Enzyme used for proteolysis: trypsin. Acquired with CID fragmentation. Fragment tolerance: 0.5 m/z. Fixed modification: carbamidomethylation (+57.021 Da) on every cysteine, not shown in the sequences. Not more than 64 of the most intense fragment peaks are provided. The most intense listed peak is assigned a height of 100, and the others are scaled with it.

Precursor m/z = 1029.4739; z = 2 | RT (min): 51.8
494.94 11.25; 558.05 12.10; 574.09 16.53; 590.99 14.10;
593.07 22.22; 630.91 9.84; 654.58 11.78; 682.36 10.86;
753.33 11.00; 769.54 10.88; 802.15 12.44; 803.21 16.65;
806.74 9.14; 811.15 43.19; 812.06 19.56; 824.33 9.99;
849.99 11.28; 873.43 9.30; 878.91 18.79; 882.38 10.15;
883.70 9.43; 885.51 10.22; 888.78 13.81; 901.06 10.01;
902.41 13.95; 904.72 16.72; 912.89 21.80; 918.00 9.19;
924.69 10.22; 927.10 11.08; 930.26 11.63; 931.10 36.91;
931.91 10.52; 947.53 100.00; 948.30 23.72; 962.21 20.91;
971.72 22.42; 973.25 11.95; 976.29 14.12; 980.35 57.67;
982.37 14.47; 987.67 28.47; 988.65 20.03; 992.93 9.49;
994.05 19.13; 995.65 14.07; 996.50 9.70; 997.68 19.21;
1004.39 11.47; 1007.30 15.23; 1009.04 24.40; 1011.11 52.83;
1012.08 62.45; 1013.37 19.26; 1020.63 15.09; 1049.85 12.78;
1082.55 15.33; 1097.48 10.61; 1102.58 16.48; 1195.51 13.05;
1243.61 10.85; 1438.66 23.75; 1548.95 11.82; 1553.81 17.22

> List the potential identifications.
* FGDGKDNELSLEAAGDYTR: almost certain, 99%

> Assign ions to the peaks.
[(682.36, "y6"), (753.33, "y7"), (882.38, "y8"), (976.29, "b9"), (995.65, "y9"), (996.50, "y9+i"), (1020.63, "p-H2O²⁺"), (1082.55, "y10"), (1195.51, "y11"), (1438.66, "y13"), (1553.81, "y14")]

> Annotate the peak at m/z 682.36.
The ion observed at m/z 682.36 is y6. It represents the last 6 residues (AGDYTR), charge 1+.

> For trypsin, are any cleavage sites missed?
The chain stayed uncut after K5, which makes 1.

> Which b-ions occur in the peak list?
b9.